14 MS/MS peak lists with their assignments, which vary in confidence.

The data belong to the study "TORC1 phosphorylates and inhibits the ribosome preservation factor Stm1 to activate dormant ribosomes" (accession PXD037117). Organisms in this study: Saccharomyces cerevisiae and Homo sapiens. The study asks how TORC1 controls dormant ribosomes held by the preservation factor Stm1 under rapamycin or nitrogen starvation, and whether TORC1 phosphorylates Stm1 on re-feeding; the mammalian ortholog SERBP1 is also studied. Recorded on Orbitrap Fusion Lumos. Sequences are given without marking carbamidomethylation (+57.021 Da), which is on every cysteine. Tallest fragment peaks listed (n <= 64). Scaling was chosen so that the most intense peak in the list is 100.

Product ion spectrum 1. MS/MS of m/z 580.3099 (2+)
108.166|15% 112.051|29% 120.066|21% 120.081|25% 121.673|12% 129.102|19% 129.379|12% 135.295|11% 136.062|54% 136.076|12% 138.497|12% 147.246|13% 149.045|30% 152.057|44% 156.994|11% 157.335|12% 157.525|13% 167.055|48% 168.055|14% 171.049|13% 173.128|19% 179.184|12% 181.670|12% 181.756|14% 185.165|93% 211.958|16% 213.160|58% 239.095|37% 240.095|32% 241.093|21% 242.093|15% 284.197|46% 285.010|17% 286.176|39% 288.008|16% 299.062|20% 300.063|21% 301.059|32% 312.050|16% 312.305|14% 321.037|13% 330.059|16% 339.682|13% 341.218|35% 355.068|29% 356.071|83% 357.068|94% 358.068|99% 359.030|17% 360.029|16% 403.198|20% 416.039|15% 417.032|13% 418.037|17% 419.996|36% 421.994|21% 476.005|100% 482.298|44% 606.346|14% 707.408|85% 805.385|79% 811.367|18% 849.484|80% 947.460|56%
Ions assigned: nothing assigned
Sequences that fit: unknown
Observed mass: 1158.605 Da

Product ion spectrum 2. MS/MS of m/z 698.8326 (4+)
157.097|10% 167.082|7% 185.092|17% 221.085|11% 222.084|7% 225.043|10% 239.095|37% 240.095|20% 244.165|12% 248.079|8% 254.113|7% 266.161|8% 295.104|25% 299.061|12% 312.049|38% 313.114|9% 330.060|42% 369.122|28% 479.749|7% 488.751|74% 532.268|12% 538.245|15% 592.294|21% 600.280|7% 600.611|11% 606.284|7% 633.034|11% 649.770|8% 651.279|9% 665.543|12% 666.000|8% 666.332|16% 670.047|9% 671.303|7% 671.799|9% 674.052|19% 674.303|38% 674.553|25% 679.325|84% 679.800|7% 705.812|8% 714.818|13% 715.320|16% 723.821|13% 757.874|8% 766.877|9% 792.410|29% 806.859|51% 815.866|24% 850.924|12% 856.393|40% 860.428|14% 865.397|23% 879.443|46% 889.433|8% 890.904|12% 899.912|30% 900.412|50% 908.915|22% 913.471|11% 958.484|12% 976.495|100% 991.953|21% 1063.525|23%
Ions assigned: nothing assigned
Sequences that fit: no confident match
Observed mass: 2791.301 Da

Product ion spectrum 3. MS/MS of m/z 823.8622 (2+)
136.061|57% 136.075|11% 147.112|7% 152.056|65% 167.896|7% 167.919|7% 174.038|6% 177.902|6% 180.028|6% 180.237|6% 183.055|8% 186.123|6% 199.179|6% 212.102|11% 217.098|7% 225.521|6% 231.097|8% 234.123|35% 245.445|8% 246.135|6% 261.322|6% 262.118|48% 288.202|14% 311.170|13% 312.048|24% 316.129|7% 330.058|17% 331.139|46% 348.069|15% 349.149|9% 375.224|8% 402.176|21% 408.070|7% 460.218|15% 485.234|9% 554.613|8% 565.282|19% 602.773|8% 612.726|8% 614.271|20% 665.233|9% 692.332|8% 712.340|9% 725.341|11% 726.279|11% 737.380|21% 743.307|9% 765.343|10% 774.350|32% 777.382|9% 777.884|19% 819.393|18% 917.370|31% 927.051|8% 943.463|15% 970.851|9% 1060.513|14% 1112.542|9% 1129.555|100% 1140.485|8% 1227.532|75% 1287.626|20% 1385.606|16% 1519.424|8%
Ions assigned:
212.102  internal-PN
234.123  a2
262.118  b2
288.202  y2
311.170  internal-PNV
331.139  b3-18
349.149  b3
402.176  b4-18
485.234  internal-PNVSS
565.282  y11-98^2+
614.271  y11^2+
712.340  b7-18
726.279  y6-17
743.307  y6
819.393  y8-98
917.370  y8
1129.555  y11-98
1227.532  y11
1287.626  y13-98
1385.606  y13
Sequences that fit:
1) NFSAPNVSSS(+79.97)SNSLR (very low, 35%)
2) NFSAPNVSSSS(+79.97)NSLR (very low, 30%)
3) NFSAPNVSSSSNS(+79.97)LR (very low, 20%)
4) NFSAPNVS(+79.97)SSSNSLR (very low, 10%)
Observed mass: 1645.710 Da

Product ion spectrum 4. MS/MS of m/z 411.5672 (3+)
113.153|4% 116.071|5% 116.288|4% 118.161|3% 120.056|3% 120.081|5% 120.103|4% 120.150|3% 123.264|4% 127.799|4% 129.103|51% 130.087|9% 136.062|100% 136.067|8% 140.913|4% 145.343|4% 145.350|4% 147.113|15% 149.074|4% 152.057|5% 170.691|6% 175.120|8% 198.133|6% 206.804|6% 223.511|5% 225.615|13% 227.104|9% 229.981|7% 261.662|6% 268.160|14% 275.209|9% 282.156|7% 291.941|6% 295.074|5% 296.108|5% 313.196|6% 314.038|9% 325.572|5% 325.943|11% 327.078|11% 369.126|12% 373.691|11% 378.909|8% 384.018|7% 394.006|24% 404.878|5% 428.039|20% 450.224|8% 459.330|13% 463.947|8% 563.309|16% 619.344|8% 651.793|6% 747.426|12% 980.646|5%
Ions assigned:
129.103  y1-18
130.087  y1-17
147.113  y1
225.615  b4-98^2+
275.209  y2
282.156  b5-98^2+
378.909  precursor-98^3+
450.224  b4-98
459.330  y4
563.309  b5-98
747.426  b7-98
Sequences that fit:
1) HRSS(+79.97)IIALKK (medium, 65%)
2) HRS(+79.97)SIIALKK (very low, 35%)
Observed mass: 1231.680 Da

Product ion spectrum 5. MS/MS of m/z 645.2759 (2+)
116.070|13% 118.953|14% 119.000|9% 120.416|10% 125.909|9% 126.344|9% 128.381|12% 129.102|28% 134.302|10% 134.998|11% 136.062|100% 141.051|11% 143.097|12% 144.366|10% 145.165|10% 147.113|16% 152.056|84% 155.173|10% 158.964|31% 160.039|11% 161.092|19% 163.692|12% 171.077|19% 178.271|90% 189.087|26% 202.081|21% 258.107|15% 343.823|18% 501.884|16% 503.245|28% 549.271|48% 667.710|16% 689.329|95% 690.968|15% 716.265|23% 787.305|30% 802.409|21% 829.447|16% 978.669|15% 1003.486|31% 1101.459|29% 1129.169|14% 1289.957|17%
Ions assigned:
129.102  y1-18
147.113  y1
161.092  a2
171.077  b2-18
189.087  b2
258.107  b3-18
503.245  b5
549.271  y5
689.329  y7-98
716.265  y6
787.305  y7
802.409  y8-98
1003.486  y10-98
1101.459  y10
Sequences that fit:
1) STSNLAS(+79.97)PMSSK (high, 98%)
Theoretical neutral mass: 1288.5370 Da; Bonds covered: 5 of 11; Observed mass: 1288.537 Da

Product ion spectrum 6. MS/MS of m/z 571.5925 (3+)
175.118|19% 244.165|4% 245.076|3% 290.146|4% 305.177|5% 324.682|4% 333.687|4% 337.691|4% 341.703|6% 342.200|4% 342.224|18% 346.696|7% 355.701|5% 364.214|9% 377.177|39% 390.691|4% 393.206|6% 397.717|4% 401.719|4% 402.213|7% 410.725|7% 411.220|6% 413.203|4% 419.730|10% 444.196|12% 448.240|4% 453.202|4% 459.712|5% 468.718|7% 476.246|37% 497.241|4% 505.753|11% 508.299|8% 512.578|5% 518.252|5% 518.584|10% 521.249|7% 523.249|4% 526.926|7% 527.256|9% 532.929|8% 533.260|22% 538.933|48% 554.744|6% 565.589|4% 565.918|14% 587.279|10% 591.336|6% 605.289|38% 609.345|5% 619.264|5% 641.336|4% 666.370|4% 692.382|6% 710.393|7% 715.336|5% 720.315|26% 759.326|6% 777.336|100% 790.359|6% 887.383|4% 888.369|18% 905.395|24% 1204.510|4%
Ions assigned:
175.118  y1
245.076  internal-DE
290.146  y2
305.177  b6-98^2+
342.224  b3
355.701  b7-98^2+
377.177  y3
419.730  b8-98^2+
444.196  y8-18^2+
448.240  b9-98^2+
453.202  y8^2+
459.712  b8-18^2+
468.718  b8^2+
476.246  y4
505.753  b10-98^2+
508.299  b5-98
538.933  precursor-98^3+
554.744  b10^2+
565.589  precursor-18^3+
565.918  precursor-17^3+
587.279  y5-18
605.289  y5
609.345  b6-98
619.264  b11^2+
710.393  b7-98
715.336  y13-98^2+
720.315  y6
759.326  y7-18
777.336  y7
790.359  b7-18
887.383  y8-18
888.369  y8-17
905.395  y8
Sequences that fit:
1) GKRPS(+79.97)TTQGDEVSDR (fairly high, 90%)
2) GKRPST(+79.97)TQGDEVSDR (very low, 10%)
Theoretical neutral mass: 1711.7527 Da; Bonds covered: 9 of 14; Observed mass: 1711.756 Da

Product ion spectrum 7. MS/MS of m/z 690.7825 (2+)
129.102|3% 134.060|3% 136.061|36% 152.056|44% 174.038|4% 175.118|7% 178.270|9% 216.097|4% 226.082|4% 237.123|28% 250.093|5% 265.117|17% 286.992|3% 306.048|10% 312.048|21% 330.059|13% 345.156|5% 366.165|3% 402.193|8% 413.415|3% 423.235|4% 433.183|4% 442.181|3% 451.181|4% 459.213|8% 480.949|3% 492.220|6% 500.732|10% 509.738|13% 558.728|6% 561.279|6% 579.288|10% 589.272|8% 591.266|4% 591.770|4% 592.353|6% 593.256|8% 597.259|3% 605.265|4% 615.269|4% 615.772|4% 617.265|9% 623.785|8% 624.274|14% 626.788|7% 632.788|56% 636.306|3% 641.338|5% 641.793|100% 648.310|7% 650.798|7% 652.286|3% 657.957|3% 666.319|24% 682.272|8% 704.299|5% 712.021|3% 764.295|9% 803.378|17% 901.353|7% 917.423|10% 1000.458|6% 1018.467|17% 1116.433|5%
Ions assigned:
175.118  y1
216.097  internal-TN
237.123  a2
265.117  b2
366.165  b3
402.193  y7-98^2+
423.235  y3
451.181  y7^2+
459.213  y8-98^2+
509.738  y9-98^2+
558.728  y9^2+
579.288  y5-98
589.272  a5
591.266  y10-98^2+
591.770  y10-98^2+ 13C
617.265  b5
641.793  precursor-98^2+
666.319  y6-98
682.272  precursor-17^2+
704.299  b6
764.295  y6
803.378  y7-98
901.353  y7
917.423  y8-98
1018.467  y9-98
1116.433  y9
Sequences that fit:
1) TYTNHSS(+79.97)SFTR (low, 50%)
2) TYTNHSSS(+79.97)FTR (low, 45%)
Observed mass: 1379.550 Da

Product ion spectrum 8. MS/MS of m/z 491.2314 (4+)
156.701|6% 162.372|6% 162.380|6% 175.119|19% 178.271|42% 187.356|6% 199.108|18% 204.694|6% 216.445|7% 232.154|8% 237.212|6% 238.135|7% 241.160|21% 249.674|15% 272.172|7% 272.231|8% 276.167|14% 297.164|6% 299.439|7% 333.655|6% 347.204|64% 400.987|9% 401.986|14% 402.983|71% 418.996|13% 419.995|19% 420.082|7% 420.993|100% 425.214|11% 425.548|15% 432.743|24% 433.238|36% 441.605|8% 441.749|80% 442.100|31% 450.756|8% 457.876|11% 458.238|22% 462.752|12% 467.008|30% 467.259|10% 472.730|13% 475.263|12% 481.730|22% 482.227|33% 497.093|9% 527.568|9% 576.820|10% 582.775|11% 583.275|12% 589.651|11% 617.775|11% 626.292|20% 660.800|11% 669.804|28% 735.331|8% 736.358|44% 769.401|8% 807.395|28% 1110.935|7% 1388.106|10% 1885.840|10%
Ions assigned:
175.119  y1
238.135  y4^2+
276.167  y2
347.204  y3
458.238  y4-17
472.730  y9^2+
475.263  y4
582.775  y11^2+
583.275  y11^2+ 13C
617.775  y12-17^2+
626.292  y12^2+
660.800  y13-18^2+
669.804  y13^2+
735.331  b14-18^2+
736.358  y7
807.395  y8
Sequences that fit:
1) KKS(+79.97)SISSGYHASSSQATR (low, 45%)
2) KKSS(+79.97)ISSGYHASSSQATR (very low, 35%)
3) KKSSIS(+79.97)SGYHASSSQATR (very low, 15%)
Observed mass: 1960.896 Da

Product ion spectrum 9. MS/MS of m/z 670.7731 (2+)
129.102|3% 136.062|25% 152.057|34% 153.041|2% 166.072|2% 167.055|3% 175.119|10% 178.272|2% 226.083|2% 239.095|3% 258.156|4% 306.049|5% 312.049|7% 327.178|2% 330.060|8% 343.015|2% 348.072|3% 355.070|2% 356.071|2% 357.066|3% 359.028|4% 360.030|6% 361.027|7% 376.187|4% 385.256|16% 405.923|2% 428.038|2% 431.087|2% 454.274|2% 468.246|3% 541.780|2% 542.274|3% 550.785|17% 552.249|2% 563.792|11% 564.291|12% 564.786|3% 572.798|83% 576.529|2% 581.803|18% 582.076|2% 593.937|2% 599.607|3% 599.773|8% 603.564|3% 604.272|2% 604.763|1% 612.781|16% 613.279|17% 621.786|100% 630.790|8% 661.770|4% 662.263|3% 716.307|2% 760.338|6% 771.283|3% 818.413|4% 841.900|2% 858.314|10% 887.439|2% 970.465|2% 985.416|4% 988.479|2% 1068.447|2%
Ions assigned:
175.119  y1
258.156  b2
327.178  b3-98
385.256  y3
454.274  y4-98
552.249  y4
621.786  precursor-98^2+
661.770  precursor-18^2+
662.263  precursor-17^2+
771.283  b6-18
818.413  y7-98
858.314  b7-98
985.416  y8-98
1068.447  b9-98
Sequences that fit:
1) RTS(+79.97)NSYS(+79.97)PLR (fairly high, 90%)
Theoretical neutral mass: 1339.5323 Da; Bonds covered: 4 of 9; Observed mass: 1339.532 Da

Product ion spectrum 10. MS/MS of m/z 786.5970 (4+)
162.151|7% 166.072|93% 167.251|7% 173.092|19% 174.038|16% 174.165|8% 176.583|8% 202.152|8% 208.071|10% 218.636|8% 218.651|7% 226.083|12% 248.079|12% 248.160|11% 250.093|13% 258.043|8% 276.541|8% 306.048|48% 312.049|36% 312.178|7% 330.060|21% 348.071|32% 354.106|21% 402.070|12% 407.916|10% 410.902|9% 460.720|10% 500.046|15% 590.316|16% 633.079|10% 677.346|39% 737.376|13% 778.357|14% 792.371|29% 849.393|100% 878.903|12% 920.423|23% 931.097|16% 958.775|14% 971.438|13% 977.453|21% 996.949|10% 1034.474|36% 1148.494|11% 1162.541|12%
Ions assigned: nothing assigned
Sequences that fit: unassigned
Observed mass: 3142.359 Da

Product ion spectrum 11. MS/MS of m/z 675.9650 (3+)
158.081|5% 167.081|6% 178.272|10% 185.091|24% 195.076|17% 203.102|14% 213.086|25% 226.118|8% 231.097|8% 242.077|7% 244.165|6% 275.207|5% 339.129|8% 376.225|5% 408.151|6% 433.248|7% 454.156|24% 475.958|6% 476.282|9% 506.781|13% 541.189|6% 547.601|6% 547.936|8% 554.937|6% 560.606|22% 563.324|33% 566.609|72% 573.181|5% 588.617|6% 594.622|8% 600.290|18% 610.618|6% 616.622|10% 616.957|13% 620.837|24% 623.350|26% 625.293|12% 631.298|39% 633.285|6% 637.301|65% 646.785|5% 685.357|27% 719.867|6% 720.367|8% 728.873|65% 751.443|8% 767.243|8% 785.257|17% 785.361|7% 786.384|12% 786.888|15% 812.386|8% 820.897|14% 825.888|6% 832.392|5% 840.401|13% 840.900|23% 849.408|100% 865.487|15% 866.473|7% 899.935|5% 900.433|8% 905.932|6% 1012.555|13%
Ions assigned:
203.102  a2
213.086  b2-18
231.097  b2
275.207  y2
376.225  y6^2+
433.248  y7^2+
476.282  y4
506.781  y8^2+
563.324  y9^2+
620.837  y10^2+
623.350  y5
685.357  y11^2+
719.867  y12-18^2+
720.367  y12-17^2+
728.873  y12^2+
751.443  y6
786.384  y13^2+
786.888  y13^2+ 13C
820.897  y14-98^2+
849.408  y15-98^2+
865.487  y7
899.935  y16-98^2+
900.433  y16-98^2+ 13C
1012.555  y8
Sequences that fit:
1) ETGS(+79.97)DSEDLFNKFSNKK (fairly high, 85%)
2) ETGSDS(+79.97)EDLFNKFSNKK (very low, 10%)
Theoretical neutral mass: 2024.8728 Da; Bonds covered: 12 of 16; Observed mass: 2024.873 Da

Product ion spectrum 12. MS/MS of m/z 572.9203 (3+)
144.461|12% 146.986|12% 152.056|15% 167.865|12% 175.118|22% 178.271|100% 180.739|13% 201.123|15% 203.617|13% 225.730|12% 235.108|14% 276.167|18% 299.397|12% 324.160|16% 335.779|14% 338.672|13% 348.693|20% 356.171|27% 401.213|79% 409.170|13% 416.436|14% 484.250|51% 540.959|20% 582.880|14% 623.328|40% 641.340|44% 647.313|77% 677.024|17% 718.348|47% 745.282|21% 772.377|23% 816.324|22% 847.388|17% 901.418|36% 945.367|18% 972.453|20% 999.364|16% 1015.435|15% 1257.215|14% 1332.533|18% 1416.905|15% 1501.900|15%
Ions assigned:
175.118  y1
235.108  internal-AY
324.160  y5-98^2+
356.171  b3
401.213  y3
484.250  y4-98
623.328  b6-18
641.340  b6
647.313  y5-98
718.348  y6-98
745.282  y5
772.377  b7
816.324  y6
847.388  y7-98
901.418  b8
945.367  y7
972.453  b9
Sequences that fit:
1) AFHITAMEAYT(+79.97)PER (high, 99%)
Theoretical neutral mass: 1715.7379 Da; Bonds covered: 7 of 13; Observed mass: 1715.739 Da

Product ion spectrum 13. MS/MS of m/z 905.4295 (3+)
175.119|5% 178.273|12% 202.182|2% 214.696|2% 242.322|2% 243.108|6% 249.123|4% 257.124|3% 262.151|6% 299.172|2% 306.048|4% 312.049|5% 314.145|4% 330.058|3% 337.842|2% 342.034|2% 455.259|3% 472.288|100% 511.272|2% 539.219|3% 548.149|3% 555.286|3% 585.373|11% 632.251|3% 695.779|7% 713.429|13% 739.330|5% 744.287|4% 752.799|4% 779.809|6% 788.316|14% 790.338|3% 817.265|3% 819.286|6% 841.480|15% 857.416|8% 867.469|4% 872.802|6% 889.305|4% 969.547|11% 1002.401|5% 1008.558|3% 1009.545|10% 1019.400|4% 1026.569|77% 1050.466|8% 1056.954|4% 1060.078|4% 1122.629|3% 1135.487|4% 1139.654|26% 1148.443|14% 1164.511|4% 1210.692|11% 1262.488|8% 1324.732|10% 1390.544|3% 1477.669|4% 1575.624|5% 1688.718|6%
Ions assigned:
175.119  y1
243.108  internal-NQ
257.124  internal-QQ
262.151  y2
299.172  internal-NAI
314.145  internal-QNA
455.259  y4-17
472.288  y4
585.373  y5
695.779  b11^2+
713.429  y6
739.330  b13-98^2+
744.287  b12-17^2+
752.799  b12^2+
779.809  b13-17^2+
788.316  b13^2+
819.286  b6
969.547  y8
1008.558  y9-18
1009.545  y9-17
1019.400  b8
1026.569  y9
1050.466  b9-98
1122.629  y10-17
1139.654  y10
1148.443  b9
1164.511  b10-98
1210.692  y11
1262.488  b10
1324.732  y12
1390.544  b11
1575.624  b13
1688.718  b14
Sequences that fit:
1) YNRS(+79.97)SMSLENQNAIGQQQIPLSR (low, 55%)
2) YNRSS(+79.97)MSLENQNAIGQQQIPLSR (low, 40%)
3) YNRSSMS(+79.97)LENQNAIGQQQIPLSR (very low, 5%)
Observed mass: 2713.267 Da

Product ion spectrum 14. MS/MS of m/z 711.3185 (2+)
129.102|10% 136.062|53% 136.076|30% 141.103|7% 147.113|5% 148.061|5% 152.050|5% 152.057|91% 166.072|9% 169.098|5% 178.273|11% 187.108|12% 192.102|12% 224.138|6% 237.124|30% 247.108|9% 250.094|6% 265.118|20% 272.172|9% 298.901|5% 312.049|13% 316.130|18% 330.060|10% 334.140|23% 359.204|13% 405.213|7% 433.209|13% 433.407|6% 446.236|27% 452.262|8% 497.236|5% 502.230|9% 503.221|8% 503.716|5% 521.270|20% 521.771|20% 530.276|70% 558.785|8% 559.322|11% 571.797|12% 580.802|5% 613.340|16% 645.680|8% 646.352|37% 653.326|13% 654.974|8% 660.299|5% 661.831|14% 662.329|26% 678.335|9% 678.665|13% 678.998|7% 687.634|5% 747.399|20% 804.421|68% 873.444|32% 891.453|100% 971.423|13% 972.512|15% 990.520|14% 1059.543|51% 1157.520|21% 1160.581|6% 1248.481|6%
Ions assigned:
136.076  Imm-Y
169.098  internal-VS-18
187.108  internal-VS
237.124  a2
247.108  b2-18
265.118  b2
272.172  y2
334.140  b3-98
359.204  y3
433.209  b4-98
446.236  y4
530.276  y11-98^2+
559.322  y5
580.802  y12-98^2+
646.352  y6
662.329  precursor-98^2+
747.399  y7
804.421  y8
873.444  y9-18
891.453  y9
972.512  y10-18
990.520  y10
1059.543  y11-98
1157.520  y11
1160.581  y12-98
Sequences that fit:
1) YTS(+79.97)VSGTSLSSPR (medium, 75%)
2) YTSVS(+79.97)GTSLSSPR (very low, 25%)
Observed mass: 1420.622 Da